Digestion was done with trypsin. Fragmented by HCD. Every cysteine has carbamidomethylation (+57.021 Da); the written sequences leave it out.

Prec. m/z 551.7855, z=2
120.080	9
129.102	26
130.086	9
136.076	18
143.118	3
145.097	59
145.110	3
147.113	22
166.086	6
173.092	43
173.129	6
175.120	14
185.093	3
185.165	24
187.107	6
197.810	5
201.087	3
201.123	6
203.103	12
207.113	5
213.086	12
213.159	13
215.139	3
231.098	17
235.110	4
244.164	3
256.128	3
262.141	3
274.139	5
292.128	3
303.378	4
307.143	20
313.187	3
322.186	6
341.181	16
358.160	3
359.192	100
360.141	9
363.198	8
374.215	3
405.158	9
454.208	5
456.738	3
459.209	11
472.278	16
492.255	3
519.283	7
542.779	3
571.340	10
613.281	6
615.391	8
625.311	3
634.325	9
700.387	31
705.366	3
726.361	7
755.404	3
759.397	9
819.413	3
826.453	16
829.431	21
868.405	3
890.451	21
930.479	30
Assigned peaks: 147.113 y1; 262.141 y2; 359.192 y3; 472.278 y4; 571.340 y5; 700.387 y6; 829.431 y7; 930.479 y8; 173.092 b2; 274.139 b3; 129.102 y1-H2O; 130.086 y1-NH3; 341.181 y3-H2O; 456.738 y8-H2O^2; 492.255 y9-H2O^2; 256.128 b3-H2O; 613.281 b6-H2O; 726.361 b7-H2O; 145.097 a2; 542.779 prec-H2O^2; 185.093 int. PD-CO; 203.103 int. TE-CO; 213.086 int. PD; 231.098 int. TE; 358.160 int. EEV; 360.141 int. TEE; 459.209 int. TEEV
Proposed peptide: TATEEVIPDK
Est. probability: 99%
Precursor mass error: +1.0 ppm; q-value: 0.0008; Neutral mass: 1101.556 Da
Apparently also in the isolation window: LVANAM[+15.9949]LAQR (2+), giving 175.120 y1; 213.159 b2; 374.215 y3; 705.366 y6; 819.413 y7; 890.451 y8